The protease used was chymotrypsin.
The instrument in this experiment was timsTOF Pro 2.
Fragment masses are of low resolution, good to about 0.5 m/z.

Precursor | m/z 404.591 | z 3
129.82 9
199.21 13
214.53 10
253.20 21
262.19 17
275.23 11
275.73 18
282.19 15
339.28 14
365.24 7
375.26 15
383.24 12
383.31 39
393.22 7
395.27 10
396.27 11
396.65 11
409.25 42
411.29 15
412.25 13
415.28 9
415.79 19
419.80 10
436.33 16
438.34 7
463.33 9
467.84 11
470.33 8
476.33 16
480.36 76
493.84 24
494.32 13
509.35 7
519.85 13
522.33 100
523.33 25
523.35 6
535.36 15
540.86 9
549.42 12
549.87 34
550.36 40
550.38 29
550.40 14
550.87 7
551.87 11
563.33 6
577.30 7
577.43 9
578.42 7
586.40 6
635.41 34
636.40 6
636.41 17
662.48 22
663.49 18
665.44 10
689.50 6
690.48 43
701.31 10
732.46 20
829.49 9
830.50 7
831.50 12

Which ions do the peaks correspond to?
409.25 (y3 +SRF), 522.33 (y4 +I), 635.41 (y5 +I), 732.46 (y6 +P), 829.49 (y7 +P), 415.28 (y7^2+), 549.87 (y9^2+ +LR), 383.31 (b3 +LLR), 480.36 (b4 +P), 577.43 (b5 +P), 690.48 (b6 +I), 365.24 (b3-H2O), 463.33 (b4-NH3), 393.22 (b7-H2O^2+), 199.21 (a2), 523.33 (y4 13C), 636.40 (y5 13C)

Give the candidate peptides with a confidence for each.
LLRPPIISRF [0.99]

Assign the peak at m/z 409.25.
m/z 409.25 is y3: the last 3 residues (SRF), charge 1+.

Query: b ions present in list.
b3, b4, b5 and b6.

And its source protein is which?
Retinoschisin (RS1, O15537), residues 189 to 198.